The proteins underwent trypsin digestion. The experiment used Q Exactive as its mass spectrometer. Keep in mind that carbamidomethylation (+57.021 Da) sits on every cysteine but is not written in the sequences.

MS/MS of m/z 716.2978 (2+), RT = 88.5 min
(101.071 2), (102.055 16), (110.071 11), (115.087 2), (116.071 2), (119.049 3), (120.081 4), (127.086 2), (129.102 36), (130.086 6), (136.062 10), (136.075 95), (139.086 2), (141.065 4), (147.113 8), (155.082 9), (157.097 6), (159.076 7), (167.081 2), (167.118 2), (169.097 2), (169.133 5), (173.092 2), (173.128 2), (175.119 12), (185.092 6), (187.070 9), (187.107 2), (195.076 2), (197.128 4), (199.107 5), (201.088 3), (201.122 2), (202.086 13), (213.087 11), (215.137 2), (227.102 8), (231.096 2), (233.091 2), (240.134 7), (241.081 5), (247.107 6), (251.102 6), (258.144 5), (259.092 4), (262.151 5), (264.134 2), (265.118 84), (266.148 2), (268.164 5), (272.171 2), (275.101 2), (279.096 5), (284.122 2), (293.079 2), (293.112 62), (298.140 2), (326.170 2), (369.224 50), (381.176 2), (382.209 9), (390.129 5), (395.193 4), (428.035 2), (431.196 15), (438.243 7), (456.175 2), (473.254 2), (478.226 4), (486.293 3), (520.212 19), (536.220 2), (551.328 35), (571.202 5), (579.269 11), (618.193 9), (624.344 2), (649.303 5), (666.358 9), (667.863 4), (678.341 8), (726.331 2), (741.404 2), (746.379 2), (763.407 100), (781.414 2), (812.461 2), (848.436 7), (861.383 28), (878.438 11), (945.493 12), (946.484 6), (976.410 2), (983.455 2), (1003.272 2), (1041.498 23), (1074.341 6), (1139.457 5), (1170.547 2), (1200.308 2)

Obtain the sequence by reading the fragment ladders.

Converting the precursor at m/z 716.2978 (2+) to neutral mass gives 1430.581 Da.

From the C-terminus, the y series, with water plus one proton (19.018) as its origin:
y1 175.119: +156.101 = R
y2 272.171: +97.052 = P
y3 369.224: +97.053 = P
y4 536.220: +166.996 = S(+79.97)
y5 649.303: +113.083 = L/I
y7 861.383: +212.080 = possibly D + P
y8 976.410: +115.027 = D
Mass difference, last y ion to MH+: 455.18 = an unread stretch

b-ion ladder, read starting at the N-terminus, from a single proton (1.007):
b2 293.112: +292.105 = possibly E + Y
b3 456.175: +163.063 = Y
b4 571.202: +115.027 = D

Putting the steps together: <292.105>YD<212.080>LS[+79.9663]PPR. This is not a full sequence. L is written for L/I.

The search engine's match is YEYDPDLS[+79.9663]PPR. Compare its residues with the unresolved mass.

292.105 Da is YE, whose residues add up to 292.106.
212.080 Da is PD, whose residues add up to 212.080.
The whole peptide comes to 1430.576 Da, against 1430.581 measured.

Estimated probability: 99%
Marked peaks: Imm-E (102.055), Imm-Y (136.075), y1 (175.119), int. DP-28 (185.092), int. DP (213.087), int. YD-28 (251.102), a2 (265.118), y2 (272.171), b2-18 (275.101), int. YD (279.096), b2 (293.112), int. PDL (326.170), y3 (369.224), y7-98(2+) (382.209), y7(2+) (431.196), y4-98 (438.243), b3 (456.175), y4 (536.220), y5-98 (551.328), b4 (571.202), y5 (649.303), y6-98 (666.358), y7-98 (763.407), y7 (861.383), y8-98 (878.438), y8 (976.410), y9-98 (1041.498), y10-98 (1170.547)